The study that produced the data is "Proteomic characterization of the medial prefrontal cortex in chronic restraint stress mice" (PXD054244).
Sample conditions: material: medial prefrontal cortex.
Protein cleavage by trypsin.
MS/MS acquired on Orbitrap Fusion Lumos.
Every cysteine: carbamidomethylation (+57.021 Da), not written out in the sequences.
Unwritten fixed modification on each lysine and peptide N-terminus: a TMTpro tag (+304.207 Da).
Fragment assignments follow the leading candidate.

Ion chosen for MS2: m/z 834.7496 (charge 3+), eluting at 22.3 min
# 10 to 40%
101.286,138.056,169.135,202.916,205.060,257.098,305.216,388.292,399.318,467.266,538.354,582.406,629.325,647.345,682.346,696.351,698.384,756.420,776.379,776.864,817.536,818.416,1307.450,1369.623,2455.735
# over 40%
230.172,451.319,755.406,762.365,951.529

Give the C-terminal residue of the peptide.
Lysine (K).

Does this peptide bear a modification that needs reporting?
No modifications to list.

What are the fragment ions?
451.319 y1 +K; 538.354 y2 +S; 698.384 y3 +C; 755.406 y4 +G; 951.529 y6 +PV; 467.266 y6-H2O 2+; 305.216 tag ion

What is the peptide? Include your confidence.
KSCCSCCPVGCSK [0.99]

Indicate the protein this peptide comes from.
Metallothionein-1 (Mt1, P02802), residues 31 to 43.

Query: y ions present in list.
y1, y2, y3, y4 and y6.

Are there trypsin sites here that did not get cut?
1, after K1.